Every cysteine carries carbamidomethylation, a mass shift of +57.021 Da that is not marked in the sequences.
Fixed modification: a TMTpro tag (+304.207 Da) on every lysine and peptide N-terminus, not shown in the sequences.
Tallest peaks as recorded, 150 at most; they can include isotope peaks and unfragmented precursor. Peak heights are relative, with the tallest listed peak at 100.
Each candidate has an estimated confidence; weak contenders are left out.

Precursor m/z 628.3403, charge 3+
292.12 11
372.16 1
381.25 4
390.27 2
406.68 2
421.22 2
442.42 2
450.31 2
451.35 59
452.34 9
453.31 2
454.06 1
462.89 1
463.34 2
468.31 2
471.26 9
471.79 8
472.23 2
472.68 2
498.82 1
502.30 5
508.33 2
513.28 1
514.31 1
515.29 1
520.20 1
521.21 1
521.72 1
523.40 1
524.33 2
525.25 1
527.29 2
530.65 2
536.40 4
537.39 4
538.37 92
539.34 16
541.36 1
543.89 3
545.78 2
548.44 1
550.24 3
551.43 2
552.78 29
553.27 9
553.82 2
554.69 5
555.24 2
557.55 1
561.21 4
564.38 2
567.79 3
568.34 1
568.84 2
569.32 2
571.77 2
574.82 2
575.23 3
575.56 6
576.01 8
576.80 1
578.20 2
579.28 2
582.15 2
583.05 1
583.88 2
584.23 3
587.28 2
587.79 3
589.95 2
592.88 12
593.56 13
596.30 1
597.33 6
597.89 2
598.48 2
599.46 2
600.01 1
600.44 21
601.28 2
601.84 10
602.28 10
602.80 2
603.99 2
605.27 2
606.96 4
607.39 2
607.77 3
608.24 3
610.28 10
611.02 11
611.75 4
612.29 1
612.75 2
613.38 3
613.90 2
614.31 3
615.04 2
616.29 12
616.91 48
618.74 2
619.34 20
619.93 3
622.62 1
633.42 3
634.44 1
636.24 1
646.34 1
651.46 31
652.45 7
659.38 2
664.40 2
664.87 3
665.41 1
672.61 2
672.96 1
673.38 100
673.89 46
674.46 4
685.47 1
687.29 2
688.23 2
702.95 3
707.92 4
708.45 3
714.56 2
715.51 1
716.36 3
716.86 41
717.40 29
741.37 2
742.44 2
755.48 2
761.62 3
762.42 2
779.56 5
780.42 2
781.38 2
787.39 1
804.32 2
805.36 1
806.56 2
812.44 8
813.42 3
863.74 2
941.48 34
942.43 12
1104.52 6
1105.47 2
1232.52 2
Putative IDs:
1. YESGAEYQLSK, confident
Modifications: only the fixed ones | Chemical formula: C72[13C]14H133N15[15N]4O27 | Theoretical neutral mass: 1881.9969 Da | Precursor mass error: +1.1 ppm | Share of listed intensity explained: 56% | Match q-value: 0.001 | Neutral mass: 1881.999 Da | Termini: one end was not made by the enzyme | Order taken from the database: Y1-E2
Fragment assignments:
ion	m/z
y1	451.35
y2	538.37
y3	651.46
y4	779.56
y4²⁺	390.27
y6²⁺	536.40
y8²⁺	600.44
b2	597.33
b4	741.37
b5	812.44
b6	941.48
b6²⁺	471.26
b7	1104.52
b7²⁺	552.78
b8	1232.52
b8²⁺	616.91
b9²⁺	673.38
b10²⁺	716.86
y3-H2O	633.42
y1 13C	452.34
y2 13C	539.34
y3-H2O 13C	634.44
y3 13C	652.45
y4 13C	780.42
b5 13C	813.42
b6 13C	942.43
b7 13C	1105.47

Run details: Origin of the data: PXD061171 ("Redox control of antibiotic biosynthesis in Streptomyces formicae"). The origin of the sample is Streptomyces formicae. Sample details: material: whole-cell biomass; medium: SFM agar; time: 5 days growth. The digestion used trypsin. Acquisition details: instrument Orbitrap Eclipse, fragmentation CID. Fragment m/z values are accurate only to about 0.5.